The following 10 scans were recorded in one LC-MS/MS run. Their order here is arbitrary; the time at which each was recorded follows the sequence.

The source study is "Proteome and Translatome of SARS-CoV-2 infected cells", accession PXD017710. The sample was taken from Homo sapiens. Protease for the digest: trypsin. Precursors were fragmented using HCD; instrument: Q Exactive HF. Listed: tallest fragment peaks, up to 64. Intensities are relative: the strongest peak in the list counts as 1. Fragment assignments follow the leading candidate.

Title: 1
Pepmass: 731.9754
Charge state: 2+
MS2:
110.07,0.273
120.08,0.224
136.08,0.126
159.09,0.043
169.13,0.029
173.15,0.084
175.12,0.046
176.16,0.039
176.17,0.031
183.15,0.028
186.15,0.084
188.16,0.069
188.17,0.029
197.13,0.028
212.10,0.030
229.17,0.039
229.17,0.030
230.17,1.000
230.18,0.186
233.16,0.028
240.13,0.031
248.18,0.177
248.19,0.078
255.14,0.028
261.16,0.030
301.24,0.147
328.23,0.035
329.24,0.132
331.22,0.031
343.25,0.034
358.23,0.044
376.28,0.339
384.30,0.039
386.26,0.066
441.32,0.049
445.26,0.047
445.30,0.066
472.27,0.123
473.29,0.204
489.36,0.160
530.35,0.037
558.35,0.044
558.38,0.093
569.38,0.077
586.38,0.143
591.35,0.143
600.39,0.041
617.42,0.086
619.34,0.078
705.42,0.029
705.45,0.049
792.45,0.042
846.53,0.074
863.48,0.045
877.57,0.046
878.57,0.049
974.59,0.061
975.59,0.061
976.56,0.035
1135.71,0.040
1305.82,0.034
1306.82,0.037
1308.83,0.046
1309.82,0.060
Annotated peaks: [(120.08, "imm. F"), (230.17, "tag ion"), (301.24, "a1"), (329.24, "b1"), (376.28, "y1"), (386.26, "b2"), (445.30, "a3"), (473.29, "b3"), (489.36, "y2"), (558.38, "a4"), (586.38, "b4"), (600.39, "y3-NH3"), (617.42, "y3"), (846.53, "b6"), (877.57, "y5"), (878.57, "y5 iso1"), (974.59, "b7"), (975.59, "b7 iso1")]
Candidate sequences:
  [TMT6plex]-VGSIFLQLK[TMT6plex] (very strong)
RT (min): 118.8

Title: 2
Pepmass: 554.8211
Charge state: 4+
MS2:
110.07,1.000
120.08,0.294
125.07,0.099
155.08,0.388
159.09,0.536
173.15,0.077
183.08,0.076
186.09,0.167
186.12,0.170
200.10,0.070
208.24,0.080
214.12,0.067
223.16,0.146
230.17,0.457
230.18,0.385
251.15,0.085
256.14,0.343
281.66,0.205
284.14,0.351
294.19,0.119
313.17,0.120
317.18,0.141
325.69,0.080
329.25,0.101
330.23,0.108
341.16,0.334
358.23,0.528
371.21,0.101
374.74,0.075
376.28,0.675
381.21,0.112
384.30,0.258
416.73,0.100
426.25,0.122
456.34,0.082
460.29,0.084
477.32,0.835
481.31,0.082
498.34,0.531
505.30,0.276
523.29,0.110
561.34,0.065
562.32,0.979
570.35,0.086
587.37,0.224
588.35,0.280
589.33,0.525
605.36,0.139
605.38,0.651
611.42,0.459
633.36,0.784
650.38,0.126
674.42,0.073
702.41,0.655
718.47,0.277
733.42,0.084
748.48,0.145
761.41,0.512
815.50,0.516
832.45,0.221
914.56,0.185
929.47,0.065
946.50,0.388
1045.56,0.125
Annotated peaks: [(120.08, "imm. F"), (155.08, "int(GP)"), (159.09, "imm. W"), (186.09, "int(AN)"), (186.12, "int(NV-CO)"), (200.10, "int(AQ)"), (214.12, "int(NV)"), (230.17, "tag ion"), (256.14, "int(PW-CO)"), (284.14, "int(PW)"), (294.19, "y3-H2O²⁺"), (330.23, "a1"), (341.16, "int(GPW)"), (358.23, "b1"), (376.28, "y1"), (477.32, "y2"), (505.30, "b2"), (562.32, "b3"), (587.37, "y3-H2O"), (588.35, "y3-NH3"), (605.36, "a4"), (605.38, "y3"), (633.36, "b4"), (718.47, "y4"), (733.42, "a5"), (761.41, "b5"), (832.45, "b6"), (929.47, "b7-NH3"), (946.50, "b7"), (1045.56, "b8")]
Candidate sequences:
  [TMT6plex]-QFGAQANVIGPWIQTK[TMT6plex] (very strong)
RT (min): 111.7

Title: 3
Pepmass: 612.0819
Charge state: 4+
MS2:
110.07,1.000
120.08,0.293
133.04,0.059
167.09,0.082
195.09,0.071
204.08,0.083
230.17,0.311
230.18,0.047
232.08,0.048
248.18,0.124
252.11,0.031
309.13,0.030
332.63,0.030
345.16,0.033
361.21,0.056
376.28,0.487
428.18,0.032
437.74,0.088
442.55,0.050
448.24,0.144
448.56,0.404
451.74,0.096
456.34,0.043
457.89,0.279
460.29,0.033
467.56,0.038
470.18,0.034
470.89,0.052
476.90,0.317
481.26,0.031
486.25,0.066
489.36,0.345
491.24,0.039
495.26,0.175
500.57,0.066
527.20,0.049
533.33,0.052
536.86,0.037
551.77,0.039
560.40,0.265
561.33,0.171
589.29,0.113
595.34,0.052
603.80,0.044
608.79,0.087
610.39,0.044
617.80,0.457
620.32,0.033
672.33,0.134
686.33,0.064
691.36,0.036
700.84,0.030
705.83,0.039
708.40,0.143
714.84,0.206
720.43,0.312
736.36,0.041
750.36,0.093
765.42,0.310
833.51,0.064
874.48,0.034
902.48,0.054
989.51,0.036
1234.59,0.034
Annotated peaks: [(110.07, "imm. H"), (120.08, "imm. F"), (133.04, "imm. C(cam)"), (167.09, "int(GH-CO)"), (195.09, "int(GH)"), (204.08, "int(C[Carbamidomethyl]A-CO)"), (230.17, "tag ion"), (232.08, "int(C[Carbamidomethyl]A)"), (252.11, "int(GGH)"), (309.13, "int(GGHG)"), (345.16, "int(IC[Carbamidomethyl]A)"), (361.21, "b1"), (376.28, "y1"), (448.24, "b2"), (451.74, "b6²⁺"), (457.89, "b11³⁺"), (476.90, "b12³⁺"), (486.25, "b7-H2O²⁺"), (489.36, "y2"), (495.26, "b7²⁺"), (500.57, "b13³⁺"), (533.33, "a3"), (551.77, "b8-H2O²⁺"), (560.40, "y3"), (561.33, "b3"), (589.29, "b9²⁺"), (608.79, "b10-H2O²⁺"), (617.80, "b10²⁺"), (686.33, "b11²⁺"), (705.83, "b12-H2O²⁺"), (708.40, "b4"), (714.84, "b12²⁺"), (720.43, "y4"), (750.36, "b13²⁺"), (765.42, "b5"), (833.51, "y5"), (874.48, "a6"), (902.48, "b6"), (989.51, "b7"), (1234.59, "b10")]
Candidate sequences:
  [TMT6plex]-MSIFGHSMGGHGALIC[Carbamidomethyl]ALK[TMT6plex] (very strong)
RT (min): 96.7

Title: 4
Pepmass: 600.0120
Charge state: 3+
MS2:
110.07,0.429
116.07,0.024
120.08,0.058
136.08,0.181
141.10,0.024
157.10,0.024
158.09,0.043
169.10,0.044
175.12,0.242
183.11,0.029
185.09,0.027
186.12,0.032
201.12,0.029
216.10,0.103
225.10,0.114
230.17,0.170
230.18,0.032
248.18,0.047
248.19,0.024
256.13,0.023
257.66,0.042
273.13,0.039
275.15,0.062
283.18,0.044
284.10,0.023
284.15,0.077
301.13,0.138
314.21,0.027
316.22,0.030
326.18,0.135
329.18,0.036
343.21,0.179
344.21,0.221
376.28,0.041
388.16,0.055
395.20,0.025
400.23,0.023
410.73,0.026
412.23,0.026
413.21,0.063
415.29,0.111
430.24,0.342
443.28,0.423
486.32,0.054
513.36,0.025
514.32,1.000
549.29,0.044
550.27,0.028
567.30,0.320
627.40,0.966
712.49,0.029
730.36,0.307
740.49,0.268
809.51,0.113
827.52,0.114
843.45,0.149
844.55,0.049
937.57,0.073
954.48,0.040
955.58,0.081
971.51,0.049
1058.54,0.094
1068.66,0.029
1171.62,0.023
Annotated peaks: [(110.07, "imm. H"), (136.08, "imm. Y"), (141.10, "int(PA-CO)"), (157.10, "int(SP-CO)"), (158.09, "y1-NH3"), (169.10, "int(PA)"), (175.12, "y1"), (183.11, "int(LS-H2O)"), (185.09, "int(SP)"), (201.12, "int(LS)"), (216.10, "int(SQ)"), (225.10, "int(HS)"), (230.17, "tag ion"), (256.13, "int(SPA)"), (273.13, "int(YH-CO)"), (275.15, "y5-H2O²⁺"), (284.15, "y5²⁺"), (301.13, "int(YH)"), (314.21, "int(LLS)"), (316.22, "a1"), (326.18, "y3-NH3"), (329.18, "int(LSQ)"), (343.21, "y3"), (344.21, "b1"), (388.16, "int(YHS)"), (412.23, "y4-H2O"), (413.21, "y4-NH3"), (415.29, "a2"), (430.24, "y4"), (443.28, "b2"), (486.32, "a3"), (514.32, "b3"), (549.29, "y5-H2O"), (550.27, "y5-NH3"), (567.30, "y5"), (627.40, "b4"), (712.49, "a5"), (730.36, "y6"), (740.49, "b5"), (809.51, "b6-H2O"), (827.52, "b6"), (843.45, "y7"), (937.57, "b7-H2O"), (954.48, "y8-NH3"), (955.58, "b7"), (971.51, "y8"), (1058.54, "y9"), (1068.66, "b8"), (1171.62, "y10")]
Candidate sequences:
  [TMT6plex]-NVALLSQLYHSPAR (very strong)
RT (min): 81.7

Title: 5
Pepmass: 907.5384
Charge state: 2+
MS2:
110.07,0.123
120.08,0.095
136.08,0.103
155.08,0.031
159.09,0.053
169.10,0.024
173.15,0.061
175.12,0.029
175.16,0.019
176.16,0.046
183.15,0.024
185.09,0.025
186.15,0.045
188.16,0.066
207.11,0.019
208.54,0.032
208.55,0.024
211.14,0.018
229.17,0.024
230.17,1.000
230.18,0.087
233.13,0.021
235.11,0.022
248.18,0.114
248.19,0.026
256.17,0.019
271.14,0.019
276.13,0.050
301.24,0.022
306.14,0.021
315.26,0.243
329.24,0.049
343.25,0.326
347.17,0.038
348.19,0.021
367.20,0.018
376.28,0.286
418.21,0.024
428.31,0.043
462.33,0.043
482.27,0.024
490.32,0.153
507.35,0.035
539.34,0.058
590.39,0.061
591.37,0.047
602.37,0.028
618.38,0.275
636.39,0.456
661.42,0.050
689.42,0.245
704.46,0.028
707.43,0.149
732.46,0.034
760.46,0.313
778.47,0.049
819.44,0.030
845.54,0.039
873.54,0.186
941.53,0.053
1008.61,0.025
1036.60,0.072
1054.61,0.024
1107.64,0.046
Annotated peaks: [(120.08, "imm. F"), (136.08, "imm. Y"), (169.10, "int(AP)"), (207.11, "int(YA-CO)"), (230.17, "tag ion"), (235.11, "int(YA)"), (256.17, "int(AAL)"), (271.14, "int(QAA)"), (276.13, "int(FQ)"), (306.14, "int(YAA)"), (315.26, "a1"), (343.25, "b1"), (347.17, "int(FQA)"), (348.19, "int(ALY)"), (376.28, "y1"), (418.21, "int(FQAA)"), (462.33, "a2"), (490.32, "b2"), (539.34, "y2"), (590.39, "a3"), (618.38, "b3"), (636.39, "y3"), (661.42, "a4"), (689.42, "b4"), (707.43, "y4"), (732.46, "a5"), (760.46, "b5"), (778.47, "y5"), (845.54, "a6"), (873.54, "b6"), (941.53, "y6"), (1008.61, "a7"), (1036.60, "b7"), (1054.61, "y7"), (1107.64, "b8")]
Candidate sequences:
  [TMT6plex]-IFQAALYAAPYK[TMT6plex] (very strong)
RT (min): 115.3

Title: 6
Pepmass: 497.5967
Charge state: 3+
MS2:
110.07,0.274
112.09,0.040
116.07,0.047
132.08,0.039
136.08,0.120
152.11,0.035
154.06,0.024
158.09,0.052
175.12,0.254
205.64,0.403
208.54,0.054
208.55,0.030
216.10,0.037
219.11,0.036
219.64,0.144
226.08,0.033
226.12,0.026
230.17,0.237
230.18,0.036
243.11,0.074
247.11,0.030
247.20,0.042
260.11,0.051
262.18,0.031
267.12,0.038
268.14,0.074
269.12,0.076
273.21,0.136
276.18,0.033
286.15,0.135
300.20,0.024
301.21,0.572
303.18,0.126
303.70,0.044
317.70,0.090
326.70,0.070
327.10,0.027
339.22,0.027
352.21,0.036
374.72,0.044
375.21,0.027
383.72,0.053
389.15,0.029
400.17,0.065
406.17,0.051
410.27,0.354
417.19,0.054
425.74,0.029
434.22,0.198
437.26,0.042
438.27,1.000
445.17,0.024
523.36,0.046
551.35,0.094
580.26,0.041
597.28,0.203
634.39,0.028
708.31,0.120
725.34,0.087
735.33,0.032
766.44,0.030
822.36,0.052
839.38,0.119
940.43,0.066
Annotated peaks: [(110.07, "imm. H"), (112.09, "imm. R-NH3"), (136.08, "imm. Y"), (158.09, "y1-NH3"), (175.12, "y1"), (216.10, "int(TN)"), (219.64, "b2²⁺"), (230.17, "tag ion"), (243.11, "int(NQ)"), (260.11, "int(MQ)"), (273.21, "a1"), (276.18, "b3²⁺"), (286.15, "y2-NH3"), (301.21, "b1"), (303.18, "y2"), (317.70, "b4-H2O²⁺"), (326.70, "b4²⁺"), (374.72, "b5-H2O²⁺"), (375.21, "b5-NH3²⁺"), (383.72, "b5²⁺"), (406.17, "int(NQY)"), (410.27, "a2"), (417.19, "y3-NH3"), (434.22, "y3"), (438.27, "b2"), (523.36, "a3"), (551.35, "b3"), (580.26, "y4-NH3"), (597.28, "y4"), (634.39, "b4-H2O"), (708.31, "y5-NH3"), (725.34, "y5"), (766.44, "b5"), (822.36, "y6-NH3"), (839.38, "y6"), (940.43, "y7")]
Candidate sequences:
  [TMT6plex]-AHLTNQYMQR (very strong)
RT (min): 22.7

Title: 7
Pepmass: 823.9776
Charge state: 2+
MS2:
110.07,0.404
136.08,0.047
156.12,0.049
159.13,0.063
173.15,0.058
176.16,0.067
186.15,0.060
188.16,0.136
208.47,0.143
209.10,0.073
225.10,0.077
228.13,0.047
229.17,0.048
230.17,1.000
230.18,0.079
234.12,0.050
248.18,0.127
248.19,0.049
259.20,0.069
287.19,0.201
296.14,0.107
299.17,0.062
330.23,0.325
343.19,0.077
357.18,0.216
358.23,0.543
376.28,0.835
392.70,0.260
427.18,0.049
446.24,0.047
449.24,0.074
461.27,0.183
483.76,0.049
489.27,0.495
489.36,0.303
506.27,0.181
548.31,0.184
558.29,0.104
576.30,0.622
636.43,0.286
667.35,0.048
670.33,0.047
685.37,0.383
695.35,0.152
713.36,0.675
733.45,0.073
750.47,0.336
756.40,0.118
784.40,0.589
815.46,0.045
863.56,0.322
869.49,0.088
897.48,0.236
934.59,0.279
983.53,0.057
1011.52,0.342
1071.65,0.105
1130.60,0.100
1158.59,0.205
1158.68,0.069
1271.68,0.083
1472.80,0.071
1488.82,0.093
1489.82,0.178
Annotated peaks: [(110.07, "imm. H"), (209.10, "int(HA)"), (225.10, "int(SH)"), (228.13, "int(LN)"), (230.17, "tag ion"), (259.20, "a1"), (287.19, "b1"), (296.14, "int(SHA)"), (299.17, "int(ALN)"), (330.23, "a2"), (357.18, "b5²⁺"), (358.23, "b2"), (376.28, "y1"), (392.70, "b6²⁺"), (427.18, "int(AMSH)"), (446.24, "int(ALNF)"), (449.24, "b7²⁺"), (461.27, "a3"), (489.27, "b3"), (489.36, "y2"), (506.27, "b8²⁺"), (548.31, "a4"), (558.29, "b4-H2O"), (576.30, "b4"), (636.43, "y3"), (685.37, "a5"), (695.35, "b5-H2O"), (713.36, "b5"), (733.45, "y4-NH3"), (750.47, "y4"), (756.40, "a6"), (784.40, "b6"), (815.46, "precursor-NH3²⁺"), (863.56, "y5"), (869.49, "a7"), (897.48, "b7"), (934.59, "y6"), (983.53, "a8"), (1011.52, "b8"), (1071.65, "y7"), (1130.60, "a9"), (1158.59, "b9"), (1158.68, "y8"), (1271.68, "b10")]
Candidate sequences:
  [TMT6plex]-GAMSHALNFIK[TMT6plex] (very strong)
RT (min): 74.1

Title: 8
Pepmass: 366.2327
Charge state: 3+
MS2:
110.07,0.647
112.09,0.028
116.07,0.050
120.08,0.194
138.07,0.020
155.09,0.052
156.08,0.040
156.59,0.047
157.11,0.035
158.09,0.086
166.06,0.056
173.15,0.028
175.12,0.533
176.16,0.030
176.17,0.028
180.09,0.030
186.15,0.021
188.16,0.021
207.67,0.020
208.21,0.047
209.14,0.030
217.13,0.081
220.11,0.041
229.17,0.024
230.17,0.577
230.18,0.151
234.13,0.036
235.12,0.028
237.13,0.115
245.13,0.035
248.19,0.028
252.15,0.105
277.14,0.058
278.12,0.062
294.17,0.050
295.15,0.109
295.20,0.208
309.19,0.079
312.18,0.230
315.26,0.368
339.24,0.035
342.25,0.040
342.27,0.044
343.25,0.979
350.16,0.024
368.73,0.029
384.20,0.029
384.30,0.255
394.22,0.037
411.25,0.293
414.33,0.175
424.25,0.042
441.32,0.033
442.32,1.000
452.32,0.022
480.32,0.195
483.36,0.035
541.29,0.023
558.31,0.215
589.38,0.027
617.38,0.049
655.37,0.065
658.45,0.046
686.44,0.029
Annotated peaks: [(110.07, "imm. H"), (112.09, "imm. R-NH3"), (120.08, "imm. F"), (156.59, "y2²⁺"), (157.11, "y1-H2O"), (158.09, "y1-NH3"), (175.12, "y1"), (209.14, "int(VH-CO)"), (217.13, "int(PF-CO)"), (230.17, "tag ion"), (237.13, "int(VH)"), (245.13, "int(PF)"), (294.17, "y2-H2O"), (295.15, "y2-NH3"), (312.18, "y2"), (315.26, "a1"), (343.25, "b1"), (384.20, "int(FVH)"), (394.22, "y3-NH3"), (411.25, "y3"), (414.33, "a2"), (442.32, "b2"), (541.29, "y4-NH3"), (558.31, "y4"), (655.37, "y5"), (658.45, "a4"), (686.44, "b4")]
Candidate sequences:
  [TMT6plex]-LVPFVHR (very strong)
RT (min): 55.9

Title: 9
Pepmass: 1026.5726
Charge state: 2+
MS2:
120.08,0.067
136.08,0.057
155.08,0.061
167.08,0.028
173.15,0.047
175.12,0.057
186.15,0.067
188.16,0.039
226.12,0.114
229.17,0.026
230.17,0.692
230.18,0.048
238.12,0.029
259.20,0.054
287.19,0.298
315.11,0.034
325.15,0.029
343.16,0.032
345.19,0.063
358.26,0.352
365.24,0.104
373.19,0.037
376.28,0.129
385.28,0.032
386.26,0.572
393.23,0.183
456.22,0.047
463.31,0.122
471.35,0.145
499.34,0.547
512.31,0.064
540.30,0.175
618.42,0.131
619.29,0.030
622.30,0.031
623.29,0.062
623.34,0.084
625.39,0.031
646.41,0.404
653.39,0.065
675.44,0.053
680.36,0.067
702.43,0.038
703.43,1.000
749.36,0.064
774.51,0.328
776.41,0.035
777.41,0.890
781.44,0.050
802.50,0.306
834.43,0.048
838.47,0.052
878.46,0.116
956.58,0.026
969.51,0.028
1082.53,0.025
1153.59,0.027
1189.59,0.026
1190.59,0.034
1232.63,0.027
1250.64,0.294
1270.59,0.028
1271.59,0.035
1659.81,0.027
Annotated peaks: [(120.08, "imm. F"), (155.08, "int(PG)"), (226.12, "int(PGA)"), (230.17, "tag ion"), (259.20, "a1"), (287.19, "b1"), (315.11, "int(PGC[Carbamidomethyl])"), (358.26, "a2"), (373.19, "int(PGAF)"), (376.28, "y1"), (386.26, "b2"), (463.31, "y2"), (471.35, "a3"), (499.34, "b3"), (618.42, "a4"), (623.34, "y3"), (646.41, "b4"), (675.44, "a5"), (680.36, "y4"), (703.43, "b5"), (774.51, "a6"), (777.41, "y5"), (802.50, "b6"), (878.46, "y6"), (956.58, "b8"), (1153.59, "y9"), (1232.63, "y10-H2O"), (1250.64, "y10")]
Candidate sequences:
  [TMT6plex]-GVLFGVPGAFTPGC[Carbamidomethyl]SK[TMT6plex] (very strong)
Another precursor seems to contribute: [TMT6plex]-YFLQGMGYIPSASMTR/2 at m/z 1026.02, with y1 175.12, b2 540.30, b3 653.39, y7 749.36, b4 781.44, b5 838.47, b6 969.51, y10 1082.53, b8 1189.59, y12 1270.59
RT (min): 116.9

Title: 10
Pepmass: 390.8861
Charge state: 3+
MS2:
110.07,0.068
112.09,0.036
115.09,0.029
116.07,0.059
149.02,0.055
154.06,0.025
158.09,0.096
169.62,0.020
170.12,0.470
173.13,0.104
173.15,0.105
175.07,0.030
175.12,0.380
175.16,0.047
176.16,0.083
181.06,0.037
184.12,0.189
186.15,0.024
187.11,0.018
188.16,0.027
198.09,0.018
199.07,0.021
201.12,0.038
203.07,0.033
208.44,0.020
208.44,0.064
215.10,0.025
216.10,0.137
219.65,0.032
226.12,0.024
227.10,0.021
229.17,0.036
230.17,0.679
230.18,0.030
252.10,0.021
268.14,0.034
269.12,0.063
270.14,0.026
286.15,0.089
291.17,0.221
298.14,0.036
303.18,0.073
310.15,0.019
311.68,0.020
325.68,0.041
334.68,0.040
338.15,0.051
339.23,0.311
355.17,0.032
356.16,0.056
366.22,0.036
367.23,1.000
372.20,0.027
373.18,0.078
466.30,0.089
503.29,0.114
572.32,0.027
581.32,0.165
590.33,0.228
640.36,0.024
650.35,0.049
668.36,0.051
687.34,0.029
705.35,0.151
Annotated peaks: [(110.07, "imm. H"), (112.09, "imm. R-NH3"), (158.09, "y1-NH3"), (173.13, "int(SL-CO)"), (175.07, "int(DS-CO)"), (175.12, "y1"), (184.12, "b1²⁺"), (187.11, "int(VD-CO)"), (198.09, "int(SQ-H2O)"), (201.12, "int(SL)"), (203.07, "int(DS)"), (215.10, "int(VD)"), (216.10, "int(SQ)"), (230.17, "tag ion"), (286.15, "y2-NH3"), (291.17, "b3²⁺"), (303.18, "y2"), (325.68, "b4-H2O²⁺"), (334.68, "b4²⁺"), (339.23, "a1"), (367.23, "b1"), (372.20, "y3-H2O"), (373.18, "y3-NH3"), (466.30, "b2"), (503.29, "y4"), (572.32, "y5-H2O"), (581.32, "b3"), (590.33, "y5"), (640.36, "a4"), (650.35, "b4-H2O"), (668.36, "b4"), (687.34, "y6-H2O"), (705.35, "y6")]
Candidate sequences:
  [TMT6plex]-HVDSLSQR (very strong)
RT (min): 11.6